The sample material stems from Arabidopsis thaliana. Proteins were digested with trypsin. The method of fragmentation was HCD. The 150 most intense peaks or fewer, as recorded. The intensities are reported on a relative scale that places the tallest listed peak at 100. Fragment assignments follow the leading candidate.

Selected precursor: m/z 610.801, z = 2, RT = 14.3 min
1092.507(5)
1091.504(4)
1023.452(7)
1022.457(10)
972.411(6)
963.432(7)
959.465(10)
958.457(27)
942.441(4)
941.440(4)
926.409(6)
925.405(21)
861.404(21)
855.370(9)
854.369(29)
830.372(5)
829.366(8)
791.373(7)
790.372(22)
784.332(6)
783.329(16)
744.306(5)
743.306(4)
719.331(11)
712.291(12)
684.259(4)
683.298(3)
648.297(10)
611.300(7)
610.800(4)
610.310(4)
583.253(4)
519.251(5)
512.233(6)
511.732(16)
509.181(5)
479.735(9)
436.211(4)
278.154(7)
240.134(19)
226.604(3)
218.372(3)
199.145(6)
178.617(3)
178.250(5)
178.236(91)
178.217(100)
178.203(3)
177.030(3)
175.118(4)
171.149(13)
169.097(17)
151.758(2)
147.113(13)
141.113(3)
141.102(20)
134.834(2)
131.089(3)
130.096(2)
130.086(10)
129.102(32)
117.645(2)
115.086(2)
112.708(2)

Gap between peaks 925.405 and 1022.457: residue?
The peaks are 97.052 apart, matching proline (P) with residue mass 97.053.

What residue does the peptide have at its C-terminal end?
R, arginine.

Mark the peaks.
171.15 a2, 175.12 y1, 199.15 b2, 240.13 internal PAA, 436.21 y4, 479.74 y10-CH4SO++, 511.73 y10++, 512.23 y10++ isotope, 519.25 y5-CH4SO, 583.25 y5, 610.80 precursor++, 648.30 y6-CH4SO, 712.29 y6, 719.33 y7-CH4SO, 783.33 y7, 784.33 y7 isotope, 790.37 y8-CH4SO, 791.37 y8-CH4SO isotope, 854.37 y8, 855.37 y8 isotope, 861.40 y9-CH4SO, 925.41 y9, 926.41 y9 isotope, 941.44 b10-H2O, 942.44 b10-H2O isotope, 958.46 y10-CH4SO, 959.47 y10-CH4SO isotope, 1022.46 y10, 1023.45 y10 isotope

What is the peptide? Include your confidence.
VVPAAAEM(+15.99)SSSR (99%)

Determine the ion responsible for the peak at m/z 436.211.
The signal at m/z 436.211 is annotated y4: the last 4 residues (SSSR), charge 1+.